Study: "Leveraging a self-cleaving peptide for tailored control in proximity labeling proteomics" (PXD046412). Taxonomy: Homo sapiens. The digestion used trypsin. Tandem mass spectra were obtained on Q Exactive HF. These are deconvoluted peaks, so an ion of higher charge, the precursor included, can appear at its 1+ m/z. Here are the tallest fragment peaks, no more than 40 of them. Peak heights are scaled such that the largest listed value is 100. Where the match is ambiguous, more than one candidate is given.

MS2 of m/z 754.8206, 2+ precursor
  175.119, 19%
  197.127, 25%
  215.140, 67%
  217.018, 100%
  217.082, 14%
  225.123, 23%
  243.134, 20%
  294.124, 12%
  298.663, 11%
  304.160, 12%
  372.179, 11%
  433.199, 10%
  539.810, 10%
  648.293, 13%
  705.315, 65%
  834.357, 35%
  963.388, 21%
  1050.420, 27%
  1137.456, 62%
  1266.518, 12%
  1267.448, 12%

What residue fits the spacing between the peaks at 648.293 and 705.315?
The gap amounts to 57.022; the matching residue is glycine (G) at residue mass 57.021.

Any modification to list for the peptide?
No, none.

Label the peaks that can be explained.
{"y(1) +R": 175.119, "y(2) +E": 304.160, "y(3) +E": 433.199, "y(6) +GSA": 648.293, "y(7) +G": 705.315, "y(8) +E": 834.357, "y(9) +E": 963.388, "y(10) +S": 1050.420, "y(11) +S": 1137.456, "y(12) +E": 1266.518, "b(2) +EL": 243.134, "b(3) +E": 372.179, "b(2)-H2O": 225.123, "a(2)": 215.140, "int ES": 217.082}

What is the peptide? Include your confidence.
ELESSEEGGSAEER
Chance of being right: 99%

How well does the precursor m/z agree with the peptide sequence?
theoretical_mz=754.8210; error=-0.5 ppm.

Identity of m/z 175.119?
The ion y(1) gives the peak at m/z 175.119; it corresponds to the last residue (R), charge 1+.

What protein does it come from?
Protein Njmu-R1 (C17orf75, Q9HAS0), residues 15 to 28.